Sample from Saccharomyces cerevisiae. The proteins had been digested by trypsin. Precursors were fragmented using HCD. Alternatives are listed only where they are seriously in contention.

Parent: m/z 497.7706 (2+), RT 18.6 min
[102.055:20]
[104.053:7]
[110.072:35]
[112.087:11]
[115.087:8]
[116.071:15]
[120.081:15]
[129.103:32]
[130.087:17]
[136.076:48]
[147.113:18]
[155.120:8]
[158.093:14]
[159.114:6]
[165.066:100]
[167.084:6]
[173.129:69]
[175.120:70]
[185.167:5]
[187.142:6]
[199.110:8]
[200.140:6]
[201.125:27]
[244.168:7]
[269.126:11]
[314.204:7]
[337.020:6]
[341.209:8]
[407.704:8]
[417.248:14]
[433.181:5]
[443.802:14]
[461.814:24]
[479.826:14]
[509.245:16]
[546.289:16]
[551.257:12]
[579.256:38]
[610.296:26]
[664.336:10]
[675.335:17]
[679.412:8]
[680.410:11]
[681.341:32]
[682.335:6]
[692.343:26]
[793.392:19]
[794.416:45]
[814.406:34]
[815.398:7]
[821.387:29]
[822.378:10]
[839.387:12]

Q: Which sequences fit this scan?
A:
* TVIATGGYGR (near certain)

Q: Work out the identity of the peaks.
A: 112.09 = immonium R-NH3, 136.08 = immonium Y, 158.09 = y_1-NH3, 173.13 = a_2, 175.12 = y_1, 201.13 = b_2, 314.20 = b_3, 509.25 = y_5, 610.30 = y_6, 681.34 = y_7, 794.42 = y_8

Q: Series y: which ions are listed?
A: y1, y5, y6, y7 and y8.

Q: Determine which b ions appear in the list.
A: b2 and b3.